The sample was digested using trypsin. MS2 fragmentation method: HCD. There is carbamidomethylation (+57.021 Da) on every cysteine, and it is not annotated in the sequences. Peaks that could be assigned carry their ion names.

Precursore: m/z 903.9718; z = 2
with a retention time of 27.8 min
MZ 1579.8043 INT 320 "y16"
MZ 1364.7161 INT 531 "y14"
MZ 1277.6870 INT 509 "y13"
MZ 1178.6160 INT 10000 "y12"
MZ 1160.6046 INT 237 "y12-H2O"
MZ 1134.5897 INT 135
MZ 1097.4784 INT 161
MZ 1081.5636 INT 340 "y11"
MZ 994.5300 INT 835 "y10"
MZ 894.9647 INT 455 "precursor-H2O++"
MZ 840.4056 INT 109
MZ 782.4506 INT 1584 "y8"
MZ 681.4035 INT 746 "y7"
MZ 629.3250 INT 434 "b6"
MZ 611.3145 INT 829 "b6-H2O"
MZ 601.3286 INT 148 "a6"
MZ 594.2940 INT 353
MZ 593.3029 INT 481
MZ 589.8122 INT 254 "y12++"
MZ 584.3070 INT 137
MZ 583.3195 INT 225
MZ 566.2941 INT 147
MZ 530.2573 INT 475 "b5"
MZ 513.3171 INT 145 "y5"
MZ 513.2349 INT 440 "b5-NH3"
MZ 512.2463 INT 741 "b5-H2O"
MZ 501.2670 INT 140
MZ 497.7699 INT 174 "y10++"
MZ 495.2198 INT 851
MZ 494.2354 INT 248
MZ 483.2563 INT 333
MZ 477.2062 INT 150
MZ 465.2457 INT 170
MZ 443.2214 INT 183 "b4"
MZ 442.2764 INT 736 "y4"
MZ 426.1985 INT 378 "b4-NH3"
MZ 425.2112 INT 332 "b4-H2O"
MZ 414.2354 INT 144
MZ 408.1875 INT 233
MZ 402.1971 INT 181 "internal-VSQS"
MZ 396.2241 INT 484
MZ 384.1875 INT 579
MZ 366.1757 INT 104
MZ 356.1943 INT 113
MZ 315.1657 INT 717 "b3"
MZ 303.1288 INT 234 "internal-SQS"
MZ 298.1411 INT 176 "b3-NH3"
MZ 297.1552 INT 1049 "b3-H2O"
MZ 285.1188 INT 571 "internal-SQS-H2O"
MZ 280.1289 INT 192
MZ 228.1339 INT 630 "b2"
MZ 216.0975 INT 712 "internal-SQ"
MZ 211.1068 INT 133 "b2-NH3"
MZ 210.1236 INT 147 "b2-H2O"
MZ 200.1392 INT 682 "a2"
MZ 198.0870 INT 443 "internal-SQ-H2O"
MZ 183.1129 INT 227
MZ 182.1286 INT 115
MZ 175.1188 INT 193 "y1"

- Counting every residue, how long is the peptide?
  It has 18 residues.

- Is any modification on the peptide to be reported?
  No, none to report.

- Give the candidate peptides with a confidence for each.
  QVSQSVPSPDTPAAPVAR (prob. 0.99)

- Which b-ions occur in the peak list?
  b2, b3, b4, b5 and b6.

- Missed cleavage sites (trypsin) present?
  No site was missed.

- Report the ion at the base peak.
  At m/z 1178.6160: y12, corresponding to the last 12 residues (PSPDTPAAPVAR), charge 1+.